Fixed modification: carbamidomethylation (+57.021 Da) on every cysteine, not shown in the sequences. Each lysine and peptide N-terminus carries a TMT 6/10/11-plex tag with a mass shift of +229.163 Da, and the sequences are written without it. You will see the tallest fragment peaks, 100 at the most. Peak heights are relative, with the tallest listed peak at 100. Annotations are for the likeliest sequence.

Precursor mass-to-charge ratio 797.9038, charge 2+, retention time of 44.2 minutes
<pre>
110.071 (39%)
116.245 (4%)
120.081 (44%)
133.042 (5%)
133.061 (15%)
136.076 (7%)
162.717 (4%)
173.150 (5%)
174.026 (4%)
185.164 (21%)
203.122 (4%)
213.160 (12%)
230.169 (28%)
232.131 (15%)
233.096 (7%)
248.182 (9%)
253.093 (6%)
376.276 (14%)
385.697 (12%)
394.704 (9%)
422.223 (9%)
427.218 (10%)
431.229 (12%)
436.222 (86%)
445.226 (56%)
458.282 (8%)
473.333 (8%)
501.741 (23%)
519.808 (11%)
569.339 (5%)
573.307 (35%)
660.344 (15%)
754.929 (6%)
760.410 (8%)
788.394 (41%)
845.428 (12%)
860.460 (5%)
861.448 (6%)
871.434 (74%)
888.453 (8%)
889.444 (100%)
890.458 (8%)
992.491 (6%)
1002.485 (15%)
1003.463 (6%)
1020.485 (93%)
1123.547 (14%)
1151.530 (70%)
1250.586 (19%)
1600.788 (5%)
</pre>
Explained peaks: 889.444 is b6, 1020.485 is b7, 871.434 is b6-18, 1151.530 is b8, 788.394 is b5, 573.307 is b3, 230.169 is cleaved tag, 185.164 is internal VL-28, 1250.586 is b9, 133.061 is y1, 1002.485 is b7-18, 660.344 is b4, 232.131 is y2, 213.160 is internal VL, 458.282 is b2, 233.096 is internal TM, 861.448 is a6, 992.491 is a7, 1003.463 is b7-17
Peptide candidates:
1) DLDSQTMMVLVN (near certain)
Elemental formula: C64[13C]4H116N15[15N]O23S2 | Matched intensity: 57% | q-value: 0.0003 | Precursor neutral mass: 1593.793 Da

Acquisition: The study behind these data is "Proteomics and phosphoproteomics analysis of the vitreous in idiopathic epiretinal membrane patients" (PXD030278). organism=Homo sapiens. Sample conditions: material: vitreous humor. The digesting enzyme was trypsin. The instrument in this experiment was Orbitrap Exploris 480; ions were fragmented by HCD.